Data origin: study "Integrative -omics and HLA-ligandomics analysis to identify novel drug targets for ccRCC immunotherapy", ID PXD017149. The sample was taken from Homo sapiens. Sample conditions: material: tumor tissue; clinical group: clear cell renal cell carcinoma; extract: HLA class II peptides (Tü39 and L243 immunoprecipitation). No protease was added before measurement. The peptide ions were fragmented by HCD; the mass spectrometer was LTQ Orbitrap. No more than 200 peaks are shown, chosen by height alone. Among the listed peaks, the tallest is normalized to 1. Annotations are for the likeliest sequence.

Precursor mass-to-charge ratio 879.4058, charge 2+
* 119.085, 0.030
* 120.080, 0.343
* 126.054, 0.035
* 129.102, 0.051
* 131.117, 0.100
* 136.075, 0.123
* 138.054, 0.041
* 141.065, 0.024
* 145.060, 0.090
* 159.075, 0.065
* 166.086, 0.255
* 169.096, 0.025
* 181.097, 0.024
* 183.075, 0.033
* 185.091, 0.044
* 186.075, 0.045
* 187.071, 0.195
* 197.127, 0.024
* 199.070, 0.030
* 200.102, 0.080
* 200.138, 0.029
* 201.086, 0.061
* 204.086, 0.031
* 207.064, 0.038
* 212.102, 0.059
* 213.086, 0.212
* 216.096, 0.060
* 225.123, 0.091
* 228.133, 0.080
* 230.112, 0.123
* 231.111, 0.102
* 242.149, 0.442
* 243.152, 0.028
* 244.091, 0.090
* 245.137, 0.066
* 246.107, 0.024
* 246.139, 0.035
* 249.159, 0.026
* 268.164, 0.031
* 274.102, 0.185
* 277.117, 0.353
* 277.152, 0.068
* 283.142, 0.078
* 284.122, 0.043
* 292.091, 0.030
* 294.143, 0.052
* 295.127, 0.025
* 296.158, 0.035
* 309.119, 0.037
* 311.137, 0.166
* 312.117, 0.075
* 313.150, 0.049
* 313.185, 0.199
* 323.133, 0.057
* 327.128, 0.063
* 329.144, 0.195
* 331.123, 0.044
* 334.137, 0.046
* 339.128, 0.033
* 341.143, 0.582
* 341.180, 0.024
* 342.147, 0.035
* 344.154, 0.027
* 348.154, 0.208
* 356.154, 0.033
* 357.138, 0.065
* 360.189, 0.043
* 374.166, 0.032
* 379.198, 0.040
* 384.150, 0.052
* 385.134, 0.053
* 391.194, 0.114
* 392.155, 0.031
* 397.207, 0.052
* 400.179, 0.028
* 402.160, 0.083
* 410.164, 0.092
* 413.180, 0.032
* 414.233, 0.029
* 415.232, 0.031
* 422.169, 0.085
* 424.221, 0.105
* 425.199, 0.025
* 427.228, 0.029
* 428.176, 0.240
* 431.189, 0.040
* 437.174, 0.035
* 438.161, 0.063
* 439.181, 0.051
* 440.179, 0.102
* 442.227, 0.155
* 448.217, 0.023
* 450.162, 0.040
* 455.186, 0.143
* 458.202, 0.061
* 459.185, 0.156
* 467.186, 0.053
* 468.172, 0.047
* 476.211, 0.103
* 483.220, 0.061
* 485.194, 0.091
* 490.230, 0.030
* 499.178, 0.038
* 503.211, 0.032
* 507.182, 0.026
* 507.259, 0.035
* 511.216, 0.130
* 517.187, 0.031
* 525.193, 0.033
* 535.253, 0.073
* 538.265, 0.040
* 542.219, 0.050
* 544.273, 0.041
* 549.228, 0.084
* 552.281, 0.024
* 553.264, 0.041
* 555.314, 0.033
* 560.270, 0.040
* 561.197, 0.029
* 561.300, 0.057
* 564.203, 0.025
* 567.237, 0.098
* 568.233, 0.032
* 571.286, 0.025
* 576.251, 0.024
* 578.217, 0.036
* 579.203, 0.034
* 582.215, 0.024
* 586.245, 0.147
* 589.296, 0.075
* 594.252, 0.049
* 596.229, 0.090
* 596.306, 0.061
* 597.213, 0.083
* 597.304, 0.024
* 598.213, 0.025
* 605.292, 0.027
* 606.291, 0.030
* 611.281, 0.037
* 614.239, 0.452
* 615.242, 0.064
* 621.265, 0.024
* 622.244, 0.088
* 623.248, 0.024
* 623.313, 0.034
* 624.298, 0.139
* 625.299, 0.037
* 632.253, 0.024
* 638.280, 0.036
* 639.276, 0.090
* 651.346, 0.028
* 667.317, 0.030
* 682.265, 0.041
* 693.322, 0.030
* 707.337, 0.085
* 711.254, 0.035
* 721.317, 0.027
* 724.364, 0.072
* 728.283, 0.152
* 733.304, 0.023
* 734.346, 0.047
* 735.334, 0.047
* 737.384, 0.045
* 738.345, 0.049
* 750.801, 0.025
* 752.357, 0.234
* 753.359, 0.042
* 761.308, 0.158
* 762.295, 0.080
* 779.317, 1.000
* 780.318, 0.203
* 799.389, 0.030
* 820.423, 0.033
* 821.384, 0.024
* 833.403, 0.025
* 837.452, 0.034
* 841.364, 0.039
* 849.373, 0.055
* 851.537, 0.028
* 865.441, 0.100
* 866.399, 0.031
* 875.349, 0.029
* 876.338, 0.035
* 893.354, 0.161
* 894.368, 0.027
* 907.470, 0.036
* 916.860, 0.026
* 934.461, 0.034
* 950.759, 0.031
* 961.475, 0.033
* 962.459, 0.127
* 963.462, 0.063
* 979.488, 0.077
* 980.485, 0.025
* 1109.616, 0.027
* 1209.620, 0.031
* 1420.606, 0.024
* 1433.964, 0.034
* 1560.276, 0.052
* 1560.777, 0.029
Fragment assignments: 166.09 = y1, 295.13 = y2, 439.18 = y4, 567.24 = y5, 682.27 = y6, 779.32 = y7, 893.35 = y8, 242.15 = b2, 313.19 = b3, 442.23 = b4, 589.30 = b5, 752.36 = b6, 865.44 = b7, 979.49 = b8, 277.12 = y2-18, 334.14 = y3-18, 549.23 = y5-18, 761.31 = y7-18, 762.30 = y7-17, 875.35 = y8-18, 876.34 = y8-17, 225.12 = b2-17, 296.16 = b3-17, 424.22 = b4-18, 425.20 = b4-17, 571.29 = b5-18, 734.35 = b6-18, 735.33 = b6-17, 961.48 = b8-18, 962.46 = b8-17, 414.23 = a4, 561.30 = a5, 724.36 = a6, 837.45 = a7, 274.10 = int. SGE, 327.13 = int. NPD, 329.14 = int. QAE, 331.12 = int. DQS, 341.14 = int. PDQ, 348.15 = int. AEF, 391.19 = int. YLN, 402.16 = int. QSGE, 422.17 = int. EFY-18, 428.18 = int. PDQS, 440.18 = int. EFY, 455.19 = int. NPDQ, 476.21 = int. QAEF, 485.19 = int. PDQSG, 511.22 = int. AEFY, 538.27 = int. FYLN, 553.26 = int. EFYL, 614.24 = int. PDQSGE, 120.08 = Imm-F, 136.08 = Imm-Y, 243.15 = b2 M+1, 342.15 = int. PDQ M+1, 615.24 = int. PDQSGE M+1, 753.36 = b6 M+1, 780.32 = y7 M+1, 963.46 = b8-17 M+1, 980.49 = b8 M+1
Best hit: IQAEFYLNPDQSGEF (confidence 99%)
Mods: none
Calculated mass: 1756.7944 Da
Precursor mass error: +1.5 ppm
Share of listed intensity explained: 55%
From protein: HLA class II histocompatibility antigen, DR alpha chain (HLA-DRA, P01903)
Organism: Homo sapiens
Measured neutral mass: 1756.797 Da
Residues whose order the peaks leave open: I1-Q2, S12-G13